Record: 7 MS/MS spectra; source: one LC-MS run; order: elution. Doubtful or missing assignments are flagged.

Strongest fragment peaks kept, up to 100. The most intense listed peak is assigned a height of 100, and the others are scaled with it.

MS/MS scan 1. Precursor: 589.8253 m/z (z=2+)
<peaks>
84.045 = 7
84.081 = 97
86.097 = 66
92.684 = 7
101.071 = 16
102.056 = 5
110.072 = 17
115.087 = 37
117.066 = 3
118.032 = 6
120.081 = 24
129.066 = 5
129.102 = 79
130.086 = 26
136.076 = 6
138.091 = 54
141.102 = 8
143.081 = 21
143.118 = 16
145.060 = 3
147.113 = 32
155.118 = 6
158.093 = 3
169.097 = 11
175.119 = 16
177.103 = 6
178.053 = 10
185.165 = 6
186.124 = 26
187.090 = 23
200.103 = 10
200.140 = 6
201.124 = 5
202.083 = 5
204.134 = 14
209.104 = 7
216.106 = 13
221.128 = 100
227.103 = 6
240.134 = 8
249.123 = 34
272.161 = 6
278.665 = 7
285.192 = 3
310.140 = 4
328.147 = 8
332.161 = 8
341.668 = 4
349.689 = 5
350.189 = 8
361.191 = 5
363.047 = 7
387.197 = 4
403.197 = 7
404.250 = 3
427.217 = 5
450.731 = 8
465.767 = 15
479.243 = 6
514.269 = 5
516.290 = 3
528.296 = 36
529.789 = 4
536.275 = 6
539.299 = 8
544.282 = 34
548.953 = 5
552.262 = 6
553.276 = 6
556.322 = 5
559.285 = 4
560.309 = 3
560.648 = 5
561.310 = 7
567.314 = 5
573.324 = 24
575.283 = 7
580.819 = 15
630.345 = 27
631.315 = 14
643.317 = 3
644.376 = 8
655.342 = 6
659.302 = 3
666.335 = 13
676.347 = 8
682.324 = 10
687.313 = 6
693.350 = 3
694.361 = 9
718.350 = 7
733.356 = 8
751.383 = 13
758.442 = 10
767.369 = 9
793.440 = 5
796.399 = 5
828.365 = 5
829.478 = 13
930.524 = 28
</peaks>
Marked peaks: 147.113: y1+, 573.324: y5+, 758.442: y6+, 829.478: y7+, 930.524: y8+, 465.767: y8++, 539.299: y9++, 249.123: b2+, 129.102: y1-H2O+, 130.086: y1-NH3+, 332.161: b3-H2O+, 403.197: b4-H2O+, 221.128: a2+, 580.819: prec-H2O++, 427.217: internal-PETV, 84.045: immonium E-H2O, 84.081: immonium K-NH3, 102.056: immonium E, 120.081: immonium F
Plausible peptides: {"TFTAK(+57.02)PETVK": "35%", "TFTAKPE(+57.02)TVK": "20%"}
The fragments leave the site open.

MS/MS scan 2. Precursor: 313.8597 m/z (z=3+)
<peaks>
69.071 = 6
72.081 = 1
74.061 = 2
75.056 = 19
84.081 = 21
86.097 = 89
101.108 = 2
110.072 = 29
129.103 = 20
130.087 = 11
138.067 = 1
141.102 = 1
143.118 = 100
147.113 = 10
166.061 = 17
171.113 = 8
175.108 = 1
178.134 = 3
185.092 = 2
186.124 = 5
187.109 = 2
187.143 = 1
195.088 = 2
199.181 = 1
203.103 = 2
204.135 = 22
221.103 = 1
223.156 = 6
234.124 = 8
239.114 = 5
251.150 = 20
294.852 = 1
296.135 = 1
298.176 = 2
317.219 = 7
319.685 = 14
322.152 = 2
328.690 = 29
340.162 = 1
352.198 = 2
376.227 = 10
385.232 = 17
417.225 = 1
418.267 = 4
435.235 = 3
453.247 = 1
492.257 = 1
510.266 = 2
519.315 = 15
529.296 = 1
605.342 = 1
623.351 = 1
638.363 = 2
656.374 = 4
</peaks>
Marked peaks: 147.113: y1+, 74.061: y1++, 204.135: y2+, 317.219: y3+, 418.267: y4+, 519.315: y5+, 656.374: y6+, 328.690: y6++, 385.232: y7++, 294.852: y8+++, 171.113: b2+, 623.351: b6+, 129.103: y1-H2O+, 130.087: y1-NH3+, 186.124: y2-H2O+, 187.109: y2-NH3+, 638.363: y6-H2O+, 319.685: y6-H2O++, 376.227: y7-H2O++, 605.342: b6-H2O+, 143.118: a2+, 175.108: internal-TT-CO, 185.092: internal-TT-H2O, 203.103: internal-TT, 221.103: internal-HT-H2O, 223.156: internal-IH-CO, 239.114: internal-HT, 251.150: internal-IH, 322.152: internal-HTT-H2O, 340.162: internal-HTT, 352.198: internal-IHT, 453.247: internal-IHTT, 84.081: immonium K-NH3, 86.097: immonium L/I, 101.108: immonium K, 110.072: immonium H
Plausible peptides: {"GIIHTTIGK": "99%"}

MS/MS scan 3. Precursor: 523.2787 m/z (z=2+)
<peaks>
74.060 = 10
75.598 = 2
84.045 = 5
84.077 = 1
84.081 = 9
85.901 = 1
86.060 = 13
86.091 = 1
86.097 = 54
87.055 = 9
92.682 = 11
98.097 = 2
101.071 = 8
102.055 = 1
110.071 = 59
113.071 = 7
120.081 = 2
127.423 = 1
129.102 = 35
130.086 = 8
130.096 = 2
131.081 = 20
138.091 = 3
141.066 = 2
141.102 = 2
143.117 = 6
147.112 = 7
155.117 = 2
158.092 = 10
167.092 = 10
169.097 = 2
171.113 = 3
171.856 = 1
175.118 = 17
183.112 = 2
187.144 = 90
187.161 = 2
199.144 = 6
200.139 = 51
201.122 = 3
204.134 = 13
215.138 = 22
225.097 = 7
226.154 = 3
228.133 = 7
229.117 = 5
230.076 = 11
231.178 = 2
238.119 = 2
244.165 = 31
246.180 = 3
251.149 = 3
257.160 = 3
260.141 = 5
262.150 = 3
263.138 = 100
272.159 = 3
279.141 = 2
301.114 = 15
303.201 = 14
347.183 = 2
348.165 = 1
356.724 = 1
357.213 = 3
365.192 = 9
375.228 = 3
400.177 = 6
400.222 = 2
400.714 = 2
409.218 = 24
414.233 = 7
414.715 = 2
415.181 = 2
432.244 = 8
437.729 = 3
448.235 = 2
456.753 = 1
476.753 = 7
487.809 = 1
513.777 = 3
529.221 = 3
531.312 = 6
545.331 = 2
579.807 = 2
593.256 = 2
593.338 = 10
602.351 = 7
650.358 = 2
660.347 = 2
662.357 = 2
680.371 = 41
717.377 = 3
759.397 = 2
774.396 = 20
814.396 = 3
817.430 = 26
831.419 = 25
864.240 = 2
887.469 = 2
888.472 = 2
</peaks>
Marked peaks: 147.112: y1+, 246.180: y2+, 432.244: y3+, 531.312: y4+, 602.351: y5+, 717.377: y6+, 831.419: y7+, 215.138: b2+, 129.102: y1-H2O+, 130.086: y1-NH3+, 414.233: y3-H2O+, 814.396: y7-NH3+, 74.060: a1+, 187.144: a2+, 301.114: internal-NDA, 84.081: immonium K-NH3, 86.097: immonium L/I, 87.055: immonium N
Plausible peptides: {"TLNDAVE(+57.02)VK": "65%"}

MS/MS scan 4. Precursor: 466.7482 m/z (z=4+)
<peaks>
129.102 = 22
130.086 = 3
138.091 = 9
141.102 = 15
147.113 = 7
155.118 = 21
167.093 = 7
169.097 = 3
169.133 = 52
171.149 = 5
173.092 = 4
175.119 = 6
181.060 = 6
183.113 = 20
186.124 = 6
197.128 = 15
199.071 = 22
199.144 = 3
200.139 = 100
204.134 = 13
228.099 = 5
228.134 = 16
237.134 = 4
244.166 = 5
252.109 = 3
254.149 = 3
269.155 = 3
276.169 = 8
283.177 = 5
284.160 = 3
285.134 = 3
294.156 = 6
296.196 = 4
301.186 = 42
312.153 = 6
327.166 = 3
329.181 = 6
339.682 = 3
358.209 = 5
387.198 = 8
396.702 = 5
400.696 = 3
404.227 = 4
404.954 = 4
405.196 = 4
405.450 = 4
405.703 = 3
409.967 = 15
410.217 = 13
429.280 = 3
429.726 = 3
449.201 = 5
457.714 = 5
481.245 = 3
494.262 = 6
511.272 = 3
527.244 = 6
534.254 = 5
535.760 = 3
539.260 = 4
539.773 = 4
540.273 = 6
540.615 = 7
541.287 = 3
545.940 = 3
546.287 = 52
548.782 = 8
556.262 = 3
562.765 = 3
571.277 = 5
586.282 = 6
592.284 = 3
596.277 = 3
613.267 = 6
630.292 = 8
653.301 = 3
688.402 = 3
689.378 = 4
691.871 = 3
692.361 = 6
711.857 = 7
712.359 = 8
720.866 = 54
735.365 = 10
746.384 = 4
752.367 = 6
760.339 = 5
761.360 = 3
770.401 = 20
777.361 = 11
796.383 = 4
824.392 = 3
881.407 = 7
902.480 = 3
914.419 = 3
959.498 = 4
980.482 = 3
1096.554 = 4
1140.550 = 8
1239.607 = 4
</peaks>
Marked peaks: 147.113: y1+, 204.134: y2+, 301.186: y3+, 429.280: y4+, 746.384: y6+, 959.498: y8+, 1096.554: y9+, 548.782: y9++, 692.361: y12++, 720.866: y13++, 770.401: y14++, 546.287: y15+++, 409.967: y15++++, 228.134: b2+, 129.102: y1-H2O+, 130.086: y1-NH3+, 186.124: y2-H2O+, 283.177: y3-H2O+, 284.160: y3-NH3+, 539.773: y9-H2O++, 540.273: y9-NH3++, 711.857: y13-H2O++, 712.359: y13-NH3++, 200.139: a2+, 169.133: internal-PV-CO, 197.128: internal-PV, 237.134: internal-VH, 252.109: internal-HN, 254.149: internal-PVG, 410.217: y15++++ M+1
Plausible peptides: {"NIPVGSTVHNVEM(+57.02)KPGK": "50%", "NIPVGSTVHNVE(+57.02)MKPGK": "20%"}
The fragments leave the site open.

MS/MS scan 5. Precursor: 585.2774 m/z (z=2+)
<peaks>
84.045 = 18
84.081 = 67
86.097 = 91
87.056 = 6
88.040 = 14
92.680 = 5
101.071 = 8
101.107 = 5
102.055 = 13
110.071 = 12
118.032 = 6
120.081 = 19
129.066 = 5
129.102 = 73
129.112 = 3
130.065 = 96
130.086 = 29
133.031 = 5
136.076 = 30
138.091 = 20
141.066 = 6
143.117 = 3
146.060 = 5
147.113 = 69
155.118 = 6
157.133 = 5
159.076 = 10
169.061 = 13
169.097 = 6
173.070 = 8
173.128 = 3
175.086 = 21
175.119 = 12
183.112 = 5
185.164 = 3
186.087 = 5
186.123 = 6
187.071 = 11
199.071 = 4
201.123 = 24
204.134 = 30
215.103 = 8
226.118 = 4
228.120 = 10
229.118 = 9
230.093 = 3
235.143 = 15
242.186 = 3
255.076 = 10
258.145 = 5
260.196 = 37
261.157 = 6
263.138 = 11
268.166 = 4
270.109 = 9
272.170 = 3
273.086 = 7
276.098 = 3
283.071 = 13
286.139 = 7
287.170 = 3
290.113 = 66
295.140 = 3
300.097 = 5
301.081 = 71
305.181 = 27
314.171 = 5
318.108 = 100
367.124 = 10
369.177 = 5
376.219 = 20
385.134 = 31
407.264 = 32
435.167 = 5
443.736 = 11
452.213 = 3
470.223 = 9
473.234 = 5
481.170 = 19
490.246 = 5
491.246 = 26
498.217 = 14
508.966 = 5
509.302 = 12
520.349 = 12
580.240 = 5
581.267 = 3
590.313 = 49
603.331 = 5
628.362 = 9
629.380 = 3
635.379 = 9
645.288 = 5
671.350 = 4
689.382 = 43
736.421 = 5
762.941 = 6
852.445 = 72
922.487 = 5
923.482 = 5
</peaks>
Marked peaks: 147.113: y1+, 204.134: y2+, 305.181: y3+, 376.219: y4+, 491.246: y5+, 590.313: y6+, 689.382: y7+, 852.445: y8+, 318.108: b2+, 481.170: b3+, 580.240: b4+, 129.102: y1-H2O+, 130.086: y1-NH3+, 186.123: y2-H2O+, 287.170: y3-H2O+, 473.234: y5-H2O+, 300.097: b2-H2O+, 88.040: a1+, 290.113: a2+, 286.139: internal-VDA, 314.171: internal-VVD, 84.081: immonium K-NH3, 101.107: immonium K, 136.076: immonium Y
Plausible peptides: {"DW(+15.99)YVVDATGK": "75%"}

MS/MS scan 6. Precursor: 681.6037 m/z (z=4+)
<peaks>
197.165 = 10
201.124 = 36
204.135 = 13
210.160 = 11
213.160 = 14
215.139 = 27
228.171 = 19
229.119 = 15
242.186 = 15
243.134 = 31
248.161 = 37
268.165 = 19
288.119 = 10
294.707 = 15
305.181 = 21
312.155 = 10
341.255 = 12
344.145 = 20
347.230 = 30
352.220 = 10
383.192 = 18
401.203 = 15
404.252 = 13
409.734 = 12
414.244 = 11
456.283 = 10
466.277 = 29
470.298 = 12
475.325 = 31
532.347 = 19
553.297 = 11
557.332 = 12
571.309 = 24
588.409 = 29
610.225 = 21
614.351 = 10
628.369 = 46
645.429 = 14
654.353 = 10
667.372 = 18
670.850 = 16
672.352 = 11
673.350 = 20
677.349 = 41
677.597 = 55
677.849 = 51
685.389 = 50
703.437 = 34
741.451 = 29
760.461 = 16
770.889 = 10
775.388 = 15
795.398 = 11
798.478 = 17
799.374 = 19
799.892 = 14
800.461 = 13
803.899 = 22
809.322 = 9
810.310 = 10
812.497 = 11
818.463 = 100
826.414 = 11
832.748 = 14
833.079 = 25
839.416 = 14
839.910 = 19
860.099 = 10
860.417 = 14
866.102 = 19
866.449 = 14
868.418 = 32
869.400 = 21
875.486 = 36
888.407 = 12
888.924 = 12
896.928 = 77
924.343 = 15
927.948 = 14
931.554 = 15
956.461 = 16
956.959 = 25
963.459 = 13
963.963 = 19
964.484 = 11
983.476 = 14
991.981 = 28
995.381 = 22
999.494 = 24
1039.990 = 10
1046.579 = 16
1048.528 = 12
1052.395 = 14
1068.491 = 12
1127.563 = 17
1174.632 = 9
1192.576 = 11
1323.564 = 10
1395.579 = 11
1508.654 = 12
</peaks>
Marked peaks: 248.161: y2+, 347.230: y3+, 475.325: y4+, 588.409: y5+, 294.707: y5++, 703.437: y6+, 352.220: y6++, 818.463: y7+, 409.734: y7++, 931.554: y8+, 466.277: y8++, 1046.579: y9+, 1174.632: y11+, 770.889: y14++, 956.461: y17++, 991.981: y18++, 1048.528: y19++, 1127.563: y21++, 832.748: y23+++, 228.171: b2+, 341.255: b3+, 470.298: b4+, 557.332: b5+, 628.369: b6+, 741.451: b7+, 812.497: b8+, 775.388: b14++, 803.899: b15++, 839.416: b16++, 896.928: b17++, 1068.491: b20++, 800.461: y7-H2O+, 983.476: y18-NH3++, 210.160: b2-H2O+, 888.407: b17-NH3++, 677.349: prec-NH3++++, 201.124: internal-VT, 213.160: internal-VL, 215.139: internal-LE-CO, 229.119: internal-DI, 242.186: internal-LK, 243.134: internal-LE, 288.119: internal-ESA, 344.145: internal-DID, 401.203: internal-LESA, 456.283: internal-DLKV, 677.597: prec-NH3++++ M+1, 677.849: prec-NH3++++ M+2, 833.079: y23+++ M+1, 956.959: y17++ M+1
Plausible peptides: {"KVLESAIANAE(+57.02)HNDGADIDDLKVTK": "45%", "KVLESAIANAEH(+57.02)NDGADIDDLKVTK": "20%", "KVLESAIANAEHND(+57.02)GADIDDLKVTK": "5%"}
The fragments leave the site open.

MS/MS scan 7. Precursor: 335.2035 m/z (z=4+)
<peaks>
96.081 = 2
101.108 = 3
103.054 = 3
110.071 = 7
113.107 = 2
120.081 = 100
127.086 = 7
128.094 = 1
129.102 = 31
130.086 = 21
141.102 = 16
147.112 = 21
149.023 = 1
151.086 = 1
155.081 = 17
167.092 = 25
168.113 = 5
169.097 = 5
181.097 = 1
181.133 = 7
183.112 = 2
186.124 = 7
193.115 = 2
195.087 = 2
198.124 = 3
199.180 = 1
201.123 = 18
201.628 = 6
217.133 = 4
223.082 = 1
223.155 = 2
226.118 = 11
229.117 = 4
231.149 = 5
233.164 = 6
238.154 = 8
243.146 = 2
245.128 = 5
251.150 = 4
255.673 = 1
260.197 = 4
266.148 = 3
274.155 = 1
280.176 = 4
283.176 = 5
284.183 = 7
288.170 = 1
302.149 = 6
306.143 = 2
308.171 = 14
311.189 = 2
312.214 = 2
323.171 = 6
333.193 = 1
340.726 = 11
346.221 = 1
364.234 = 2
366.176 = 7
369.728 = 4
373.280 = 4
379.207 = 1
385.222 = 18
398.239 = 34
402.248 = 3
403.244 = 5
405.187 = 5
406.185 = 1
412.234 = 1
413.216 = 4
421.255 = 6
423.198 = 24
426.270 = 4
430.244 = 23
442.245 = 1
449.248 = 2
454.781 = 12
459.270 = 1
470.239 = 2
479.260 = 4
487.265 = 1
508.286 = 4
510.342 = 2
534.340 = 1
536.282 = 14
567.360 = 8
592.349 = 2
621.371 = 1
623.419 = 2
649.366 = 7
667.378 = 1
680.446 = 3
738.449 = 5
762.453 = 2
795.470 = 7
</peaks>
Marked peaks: 147.112: y1+, 260.197: y2+, 373.280: y3+, 567.360: y4+, 284.183: y4++, 680.446: y5+, 340.726: y5++, 795.470: y6+, 398.239: y6++, 454.781: y7++, 186.124: b2+, 283.176: b3+, 430.244: b4+, 129.102: y1-H2O+, 130.086: y1-NH3+, 168.113: b2-H2O+, 169.097: b2-NH3+, 266.148: b3-NH3+, 412.234: b4-H2O+, 413.216: b4-NH3+, 101.108: a1+, 402.248: a4+, 127.086: internal-GP-CO, 155.081: internal-GP, 201.123: internal-ID-CO, 217.133: internal-PF-CO, 229.117: internal-ID, 245.128: internal-PF, 280.176: internal-LH(+57.02)-CO, 302.149: internal-GPF, 308.171: internal-LH(+57.02), 421.255: internal-LH(+57.02)L, 423.198: internal-DLH(+57.02), 534.340: internal-LH(+57.02)LL, 536.282: internal-IDLH(+57.02), 110.071: immonium H, 120.081: immonium F
Plausible peptides: {"KGPFIDLH(+57.02)LLK": "70%"}

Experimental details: The peptides result from digestion with trypsin. Spectra were acquired by HCD fragmentation.